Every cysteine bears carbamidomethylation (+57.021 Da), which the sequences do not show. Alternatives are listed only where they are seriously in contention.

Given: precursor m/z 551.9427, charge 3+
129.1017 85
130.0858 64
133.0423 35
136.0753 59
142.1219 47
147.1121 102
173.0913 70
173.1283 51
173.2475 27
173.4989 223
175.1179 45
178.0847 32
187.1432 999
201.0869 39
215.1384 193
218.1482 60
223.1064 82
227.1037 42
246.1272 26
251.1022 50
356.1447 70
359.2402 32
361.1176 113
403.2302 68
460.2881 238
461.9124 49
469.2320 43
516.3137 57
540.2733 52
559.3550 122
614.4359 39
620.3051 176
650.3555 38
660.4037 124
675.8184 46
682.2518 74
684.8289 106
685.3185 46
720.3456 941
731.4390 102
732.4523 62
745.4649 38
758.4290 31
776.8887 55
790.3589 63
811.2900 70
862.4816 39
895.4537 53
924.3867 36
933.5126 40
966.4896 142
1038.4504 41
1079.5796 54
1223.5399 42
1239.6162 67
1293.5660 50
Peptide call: TIAECLADELINAAK and a sodium ion in place of a proton (+21.982 Da), position not fixed by the fragments
P(correct): 90%
From protein: Small ribosomal subunit protein uS7 (Rps5, P97461)
Protein positions: 168-182
Precursor neutral mass: 1652.806 Da
Interpreted peaks:
ion	m/z
y1-H2O	129.1017
y1-NH3	130.0858
immonium C(cam)	133.0423
y1	147.1121
int. AE-CO	173.0913
a2	187.1432
int. AE	201.0869
b2	215.1384
y2	218.1482
int. AEC	361.1176
y4	403.2302
y5	516.3137
y11^2	620.3051
y12-H2O^2	675.8184
y12^2	684.8289
y13^2	720.3456
y7	758.4290
y14^2	776.8887
y8	895.4537
y9	966.4896
y10	1079.5796
y11	1239.6162

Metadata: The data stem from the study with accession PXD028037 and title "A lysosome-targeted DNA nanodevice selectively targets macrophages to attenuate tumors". Sample: Mus musculus. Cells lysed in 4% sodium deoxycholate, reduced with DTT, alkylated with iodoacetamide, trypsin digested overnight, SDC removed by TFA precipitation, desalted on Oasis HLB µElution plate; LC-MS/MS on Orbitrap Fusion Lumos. Proteolysis was carried out with trypsin. Spectra were acquired by HCD fragmentation; the instrument was Orbitrap Fusion Lumos.